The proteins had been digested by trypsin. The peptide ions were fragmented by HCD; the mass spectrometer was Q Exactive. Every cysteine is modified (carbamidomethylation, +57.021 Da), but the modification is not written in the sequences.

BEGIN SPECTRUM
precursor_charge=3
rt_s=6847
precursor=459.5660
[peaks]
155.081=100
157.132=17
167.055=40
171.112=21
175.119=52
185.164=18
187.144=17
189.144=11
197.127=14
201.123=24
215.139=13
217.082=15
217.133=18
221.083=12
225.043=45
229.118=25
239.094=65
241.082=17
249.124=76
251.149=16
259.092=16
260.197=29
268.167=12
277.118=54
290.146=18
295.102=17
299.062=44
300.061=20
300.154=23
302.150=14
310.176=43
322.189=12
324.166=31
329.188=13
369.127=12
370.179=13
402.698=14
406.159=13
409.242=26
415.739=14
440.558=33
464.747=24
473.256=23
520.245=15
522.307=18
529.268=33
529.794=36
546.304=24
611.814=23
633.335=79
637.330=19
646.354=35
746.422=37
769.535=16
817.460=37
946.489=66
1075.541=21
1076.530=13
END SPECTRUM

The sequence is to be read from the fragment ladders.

For precursor m/z 459.5660 and charge 3+: neutral mass 1375.676 Da.

y ions in order from the C-terminus, measured from water plus a proton (19.018):
y2 310.176: +291.158 = maybe K + Y; order not shown
y3 409.242: +99.066 = V
y4 546.304: +137.062 = H
y5 633.335: +87.031 = S
y6 746.422: +113.087 = L/I
y7 817.460: +71.038 = A
y9 1075.541: +258.081 = possibly E + E
Gap from the last y ion to MH+: 301.14 = a gap of unknown composition

In the b series, reading runs from the N-terminus and begins at a proton (1.007):
b2 155.081: +154.074 = maybe G + P; order not shown
b3 302.150: +147.069 = F

What the steps support is (154.074 Da)F(258.081 Da)ALSHV(291.158 Da); they leave the rest open. Each L may be isoleucine.

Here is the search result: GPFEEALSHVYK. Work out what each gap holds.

154.074 Da is GP, whose residues add up to 154.074.
258.081 Da is EE, whose residues add up to 258.085.
291.158 Da is YK, whose residues add up to 291.158.
Calculated mass 1375.677 Da; observed 1375.676 Da.

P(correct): 99%
Peak identities:
- 155.081: b2
- 633.335: y5
- 310.176: y2
- 817.460: y7
- 746.422: y6
- 440.558: y11+++
- 324.166: SHV internal
- 409.242: y3
- 464.747: y8-H2O++
- 546.304: y4
- 611.814: y10++
- 1075.541: y9
- 302.150: b3
- 406.159: FEE internal